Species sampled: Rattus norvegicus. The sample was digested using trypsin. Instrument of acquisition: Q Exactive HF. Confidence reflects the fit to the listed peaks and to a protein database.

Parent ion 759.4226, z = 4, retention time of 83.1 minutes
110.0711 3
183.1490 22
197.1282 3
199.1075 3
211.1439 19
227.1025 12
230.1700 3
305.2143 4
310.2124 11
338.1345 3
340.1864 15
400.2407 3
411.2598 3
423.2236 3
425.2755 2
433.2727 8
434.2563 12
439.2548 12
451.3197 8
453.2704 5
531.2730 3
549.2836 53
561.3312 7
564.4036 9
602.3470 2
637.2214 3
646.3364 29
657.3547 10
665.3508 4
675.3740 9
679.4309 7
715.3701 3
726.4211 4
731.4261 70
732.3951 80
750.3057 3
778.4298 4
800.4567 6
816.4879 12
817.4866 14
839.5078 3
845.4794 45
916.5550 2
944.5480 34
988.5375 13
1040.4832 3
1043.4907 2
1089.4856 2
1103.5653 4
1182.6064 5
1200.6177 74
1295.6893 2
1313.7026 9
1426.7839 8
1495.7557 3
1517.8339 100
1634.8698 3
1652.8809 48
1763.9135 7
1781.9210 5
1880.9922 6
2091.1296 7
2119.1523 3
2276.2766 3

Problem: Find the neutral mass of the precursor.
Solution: From (m/z − 1.00728) × 4 we get 3033.661 Da.

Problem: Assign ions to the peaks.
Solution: 110.0711 [imm. H], 183.1490 [int PI-CO], 197.1282 [int VP], 199.1075 [int EP-CO], 211.1439 [int PI], 227.1025 [int EP], 305.2143 [intact tag], 310.2124 [int IVP], 340.1864 [int PEI], 433.2727 [b(1)+], 439.2548 [int PIVE], 451.3197 [y(1)+], 453.2704 [int PEIL], 561.3312 [b(2)+], 564.4036 [y(2)+], 637.2214 [int PDGDHD], 657.3547 [y(9)++], 665.3508 [int PIVEPE], 675.3740 [b(3)+], 679.4309 [y(3)+], 715.3701 [b(4)-NH3+], 732.3951 [b(4)+], 816.4879 [y(4)+], 817.4866 [a(5)+], 845.4794 [b(5)+], 916.5550 [a(6)+], 944.5480 [b(6)+], 988.5375 [y(6)+], 1103.5653 [y(7)+], 1182.6064 [y(8)-H2O+], 1200.6177 [y(8)+], 1295.6893 [y(9)-H2O+], 1313.7026 [y(9)+], 1426.7839 [y(10)+], 1517.8339 [p++], 1634.8698 [y(12)-H2O+], 1652.8809 [y(12)+], 1763.9135 [y(13)-H2O+], 1781.9210 [y(13)+], 1880.9922 [y(14)+], 2091.1296 [y(16)+]

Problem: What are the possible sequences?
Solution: {"[TMTpro]-QQNGIVPIVEPEILPDGDHDLK[TMTpro]": "99%"}

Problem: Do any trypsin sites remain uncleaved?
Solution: No missed sites.

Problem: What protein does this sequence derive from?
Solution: Fructose-bisphosphate aldolase C (Aldoc, P09117), residues 179 to 200 (other genes whose proteins hold it: 2).

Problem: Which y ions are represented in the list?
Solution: y1, y2, y3, y4, y6, y7, y8, y9, y10, y12, y13, y14 and y16.